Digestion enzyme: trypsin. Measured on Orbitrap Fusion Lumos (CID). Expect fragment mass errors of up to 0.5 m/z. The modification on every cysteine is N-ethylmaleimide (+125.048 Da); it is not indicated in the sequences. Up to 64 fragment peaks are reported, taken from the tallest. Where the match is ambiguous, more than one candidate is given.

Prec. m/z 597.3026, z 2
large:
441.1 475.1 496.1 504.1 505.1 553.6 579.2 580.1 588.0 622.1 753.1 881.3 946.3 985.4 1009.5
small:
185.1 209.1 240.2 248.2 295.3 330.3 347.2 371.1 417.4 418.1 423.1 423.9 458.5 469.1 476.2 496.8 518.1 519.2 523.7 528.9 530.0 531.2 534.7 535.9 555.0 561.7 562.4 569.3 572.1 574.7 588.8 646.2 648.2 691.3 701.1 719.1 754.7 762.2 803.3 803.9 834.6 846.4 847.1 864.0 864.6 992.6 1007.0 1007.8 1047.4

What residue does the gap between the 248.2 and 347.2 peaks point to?
The residue matching the gap of 99.0 is valine (V), residue mass 99.1.

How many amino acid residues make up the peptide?
Residue count: 11.

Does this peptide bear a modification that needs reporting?
The answer is no.

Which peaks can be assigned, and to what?
ion	m/z
y2	248.2
y3	347.2
y4	418.1
y5	475.1
y6	622.1
y7	753.1
y8	881.3
y9	1009.5
y9++	505.1
y10++	553.6
b2	185.1
b4	441.1
b5	572.1
b6	719.1
b8	847.1
b9	946.3
b10	1047.4
b4-H2O	423.1
b4-NH3	423.9
b5-NH3	555.0
b6-H2O	701.1
prec-H2O++	588.0
y5 13C	476.2

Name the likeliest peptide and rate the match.
SPQQMFGAVTK, confident

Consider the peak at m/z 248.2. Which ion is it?
The peak at m/z 248.2 is the ion y2, which here means the last 2 residues (TK), charge 1+.